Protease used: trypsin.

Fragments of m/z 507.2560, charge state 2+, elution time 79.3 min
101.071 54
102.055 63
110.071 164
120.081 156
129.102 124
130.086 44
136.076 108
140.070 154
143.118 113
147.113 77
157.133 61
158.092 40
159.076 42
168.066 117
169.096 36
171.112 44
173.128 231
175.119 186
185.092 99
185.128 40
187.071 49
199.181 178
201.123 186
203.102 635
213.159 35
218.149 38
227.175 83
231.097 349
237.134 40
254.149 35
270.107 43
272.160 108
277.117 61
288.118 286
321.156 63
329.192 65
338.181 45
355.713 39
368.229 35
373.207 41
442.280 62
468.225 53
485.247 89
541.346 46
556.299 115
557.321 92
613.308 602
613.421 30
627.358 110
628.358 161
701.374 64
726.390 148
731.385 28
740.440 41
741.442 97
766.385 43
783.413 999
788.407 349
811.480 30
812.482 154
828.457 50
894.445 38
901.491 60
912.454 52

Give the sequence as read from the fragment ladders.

Precursor: m/z 507.2560; charge: 2+; neutral mass: 1012.497 Da.

y series from the C-terminal end, starting value H2O + H+ (19.018):
y1 175.119: +156.101 = R
y2 338.181: +163.062 = Y
y3 485.247: +147.066 = F
y 613.308: +128.061 = tentatively Q, or A + G, order unknown
y 726.390: +113.082 = L/I
y 783.413: +57.023 = G
y 912.454: +129.041 = E
MH+ - last y ion: 101.05 = T

b series, read from the N-terminus, beginning at a proton (1.007):
b2 231.097: +230.090 = tentatively E + T, or M + V, order unknown
b3 288.118: +57.021 = G

Putting the steps together: TEGL{128.061}FYR. This is not a full sequence. I and L are not distinguished.

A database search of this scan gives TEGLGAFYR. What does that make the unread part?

128.061 = GA (calculated 128.059)
The whole peptide comes to 1012.498 Da, against 1012.497 measured.

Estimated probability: 99%
Identified fragments:
102.06	E immonium
120.08	F immonium
136.08	Y immonium
143.12	int GL-CO
158.09	y1-NH3
159.08	int EG-CO
171.11	int GL
175.12	y1
187.07	int EG
203.10	a2
231.10	b2
270.11	b3-H2O
288.12	b3
321.16	y2-NH3
338.18	y2
468.23	y3-NH3
485.25	y3
613.31	y5
726.39	y6
766.39	y7-NH3
783.41	y7
894.45	y8-H2O
912.45	y8
Probable co-eluting peptide: SLALAGNPLR (2+, m/z 506.30): b2 201.12, b3 272.16, y6 627.36, y7 740.44, y8 811.48